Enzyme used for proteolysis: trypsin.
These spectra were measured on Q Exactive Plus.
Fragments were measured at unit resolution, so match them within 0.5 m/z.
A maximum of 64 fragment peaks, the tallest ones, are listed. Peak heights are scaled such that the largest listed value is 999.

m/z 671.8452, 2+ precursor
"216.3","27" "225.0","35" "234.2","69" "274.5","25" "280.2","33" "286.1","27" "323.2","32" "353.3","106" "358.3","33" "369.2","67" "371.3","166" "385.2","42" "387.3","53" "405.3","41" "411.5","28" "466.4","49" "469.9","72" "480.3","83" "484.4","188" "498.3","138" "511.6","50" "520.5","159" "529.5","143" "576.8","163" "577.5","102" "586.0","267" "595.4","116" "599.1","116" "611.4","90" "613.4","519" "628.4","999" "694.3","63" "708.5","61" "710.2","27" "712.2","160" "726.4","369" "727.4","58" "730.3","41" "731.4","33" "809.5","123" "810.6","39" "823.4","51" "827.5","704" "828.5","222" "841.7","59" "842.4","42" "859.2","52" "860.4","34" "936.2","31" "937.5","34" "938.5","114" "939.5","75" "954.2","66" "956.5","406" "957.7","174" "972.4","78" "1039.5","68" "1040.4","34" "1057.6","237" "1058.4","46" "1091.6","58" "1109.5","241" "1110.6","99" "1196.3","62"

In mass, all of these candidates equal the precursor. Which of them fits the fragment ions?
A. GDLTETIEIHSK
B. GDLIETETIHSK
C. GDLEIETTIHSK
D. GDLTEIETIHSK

Answer: A
b and y ions that find a matching peak: 18 for A, 12 for B, 12 for C and 15 for D.

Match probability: 0.99
Peak labels:
234.2: y2
371.3: y3
484.4: y4
613.4: y5
726.4: y6
827.5: y7
956.5: y8
1057.6: y9
529.5: y9^2
586.0: y10^2
286.1: b3
387.3: b4
730.3: b7
1109.5: b10
216.3: y2-H2O
353.3: y3-H2O
466.4: y4-H2O
595.4: y5-H2O
708.5: y6-H2O
809.5: y7-H2O
938.5: y8-H2O
1039.5: y9-H2O
520.5: y9-H2O^2
576.8: y10-H2O^2
369.2: b4-H2O
498.3: b5-H2O
1091.6: b10-H2O
727.4: y6 iso1
828.5: y7 iso1
957.7: y8 iso1
1040.4: y9-H2O iso1
1058.4: y9 iso1
1110.6: b10 iso1